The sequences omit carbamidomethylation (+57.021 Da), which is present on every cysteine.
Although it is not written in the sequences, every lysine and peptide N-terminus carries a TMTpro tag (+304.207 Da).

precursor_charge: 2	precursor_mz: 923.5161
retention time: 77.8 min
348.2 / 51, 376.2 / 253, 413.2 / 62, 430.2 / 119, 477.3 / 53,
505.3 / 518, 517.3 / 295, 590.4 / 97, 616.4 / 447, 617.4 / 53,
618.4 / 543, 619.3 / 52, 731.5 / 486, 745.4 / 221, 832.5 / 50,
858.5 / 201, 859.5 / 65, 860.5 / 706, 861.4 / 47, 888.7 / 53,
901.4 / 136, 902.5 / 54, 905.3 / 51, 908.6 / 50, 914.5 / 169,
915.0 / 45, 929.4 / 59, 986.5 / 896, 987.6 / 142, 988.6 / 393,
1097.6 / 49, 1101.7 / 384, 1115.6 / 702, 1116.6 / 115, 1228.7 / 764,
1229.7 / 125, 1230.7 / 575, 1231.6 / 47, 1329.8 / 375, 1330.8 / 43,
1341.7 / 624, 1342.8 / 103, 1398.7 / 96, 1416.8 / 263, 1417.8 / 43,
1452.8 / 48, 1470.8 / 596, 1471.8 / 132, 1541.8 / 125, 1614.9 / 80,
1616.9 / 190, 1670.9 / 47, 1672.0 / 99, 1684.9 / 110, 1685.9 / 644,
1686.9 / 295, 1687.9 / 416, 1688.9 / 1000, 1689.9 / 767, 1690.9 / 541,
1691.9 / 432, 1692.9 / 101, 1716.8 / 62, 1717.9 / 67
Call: AEIIEGAIEVSPTGR (confident, 99%)
Modified residues: only the fixed ones
Theoretical neutral mass: 1845.0168 Da
Precursor mass error: +0.4 ppm
Explained intensity: 68%
Backbone bonds with an ion: 13 of 14
Protein: Putative restriction endonuclease domain-containing protein (KY5_3333c, A0A291Q9G7)
Position in protein: 38-52
Organism: Streptomyces formicae
Measured neutral mass: 1845.018 Da
Residues whose order the peaks leave open: P12-T13
Annotation:
348.2 / 51 a1, 376.2 / 253 b1, 413.2 / 62 y4-NH3, 430.2 / 119 y4, 477.3 / 53 a2,
505.3 / 518 b2, 517.3 / 295 y5, 590.4 / 97 a3, 616.4 / 447 y6, 617.4 / 53 y6 iso1,
618.4 / 543 b3, 619.3 / 52 b3 iso1, 731.5 / 486 b4, 745.4 / 221 y7, 832.5 / 50 a5,
858.5 / 201 y8, 859.5 / 65 y8 iso1, 860.5 / 706 b5, 861.4 / 47 b5 iso1, 888.7 / 53 ?,
901.4 / 136 ?, 902.5 / 54 ?, 905.3 / 51 ?, 908.6 / 50 ?, 914.5 / 169 parent-H2O++,
915.0 / 45 ?, 929.4 / 59 y9, 986.5 / 896 y10, 987.6 / 142 y10 iso1, 988.6 / 393 b7,
1097.6 / 49 y11-H2O, 1101.7 / 384 b8, 1115.6 / 702 y11, 1116.6 / 115 y11 iso1, 1228.7 / 764 y12,
1229.7 / 125 y12 iso1, 1230.7 / 575 b9, 1231.6 / 47 b9 iso1, 1329.8 / 375 b10, 1330.8 / 43 b10 iso1,
1341.7 / 624 y13, 1342.8 / 103 y13 iso1, 1398.7 / 96 b11-H2O, 1416.8 / 263 b11, 1417.8 / 43 b11 iso1,
1452.8 / 48 y14-H2O, 1470.8 / 596 y14, 1471.8 / 132 y14 iso1, 1541.8 / 125 ?, 1614.9 / 80 b13,
1616.9 / 190 ?, 1670.9 / 47 ?, 1672.0 / 99 b14, 1684.9 / 110 ?, 1685.9 / 644 ?,
1686.9 / 295 ?, 1687.9 / 416 ?, 1688.9 / 1000 ?, 1689.9 / 767 ?, 1690.9 / 541 ?,
1691.9 / 432 ?, 1692.9 / 101 ?, 1716.8 / 62 ?, 1717.9 / 67 ?

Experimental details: Organism(s): Streptomyces formicae. Sample details: material: whole-cell biomass; medium: SFM agar; time: 5 days growth. The digestion used trypsin. Spectra were acquired by CID fragmentation; the instrument was Orbitrap Eclipse. Fragment tolerance: 0.5 m/z.